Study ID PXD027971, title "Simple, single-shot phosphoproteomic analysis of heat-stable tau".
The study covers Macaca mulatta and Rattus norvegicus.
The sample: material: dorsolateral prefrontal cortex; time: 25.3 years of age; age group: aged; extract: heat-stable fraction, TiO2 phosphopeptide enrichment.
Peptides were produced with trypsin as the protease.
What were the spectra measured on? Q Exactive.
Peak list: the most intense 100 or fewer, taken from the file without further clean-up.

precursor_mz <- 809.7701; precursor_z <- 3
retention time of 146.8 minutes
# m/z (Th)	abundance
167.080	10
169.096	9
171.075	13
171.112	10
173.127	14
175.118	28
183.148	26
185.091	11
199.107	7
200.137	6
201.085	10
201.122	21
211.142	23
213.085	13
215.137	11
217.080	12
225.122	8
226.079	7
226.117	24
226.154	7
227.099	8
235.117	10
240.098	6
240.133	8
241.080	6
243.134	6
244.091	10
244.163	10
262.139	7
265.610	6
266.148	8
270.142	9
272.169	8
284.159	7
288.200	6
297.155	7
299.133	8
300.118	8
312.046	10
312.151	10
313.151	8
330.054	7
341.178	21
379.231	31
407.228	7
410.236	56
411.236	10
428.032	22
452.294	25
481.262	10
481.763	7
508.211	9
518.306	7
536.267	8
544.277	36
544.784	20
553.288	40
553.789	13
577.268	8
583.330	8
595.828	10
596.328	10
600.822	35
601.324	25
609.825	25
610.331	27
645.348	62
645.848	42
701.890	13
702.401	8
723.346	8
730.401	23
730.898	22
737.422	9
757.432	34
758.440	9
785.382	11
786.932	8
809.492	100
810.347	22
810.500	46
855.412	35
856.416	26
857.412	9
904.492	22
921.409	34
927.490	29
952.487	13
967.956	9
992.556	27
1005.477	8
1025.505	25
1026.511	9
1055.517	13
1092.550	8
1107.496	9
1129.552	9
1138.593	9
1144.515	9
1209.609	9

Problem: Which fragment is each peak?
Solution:
226.15 → y2-H2O
244.16 → y2
410.24 → y4-H3PO4
411.24 → y4-H3PO4 M+1
452.29 → b4
481.26 → b9++
481.76 → b9++ M+1
508.21 → y4
544.28 → b11-H2O++
544.78 → b11-H2O++ M+1
553.29 → b11++
553.79 → b11++ M+1
600.82 → b12-H2O++
601.32 → b12-H2O++ M+1
609.83 → b12++
610.33 → b12++ M+1
645.35 → b13++
645.85 → b13++ M+1
701.89 → b14++
730.40 → b15++
730.90 → b15++ M+1
737.42 → b7
757.43 → y7-H3PO4
758.44 → y7-H3PO4 M+1
786.93 → b16++
855.41 → y7
856.42 → y7 M+1
857.41 → y7 M+2
1025.51 → y9
1026.51 → y9 M+1
1092.55 → b21++
1138.59 → y10
1209.61 → y11

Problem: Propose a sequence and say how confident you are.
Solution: RVPVPTSHSGSLALGLPHLPS(+79.97)PK - confident

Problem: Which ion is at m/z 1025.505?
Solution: The signal at m/z 1025.505 is annotated y9: the last 9 residues (GLPHLPSPK), charge 1+.

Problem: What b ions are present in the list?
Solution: b4, b7, b9, b11, b12, b13, b14, b15, b16 and b21.

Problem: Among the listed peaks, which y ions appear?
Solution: y2, y4, y7, y9, y10 and y11.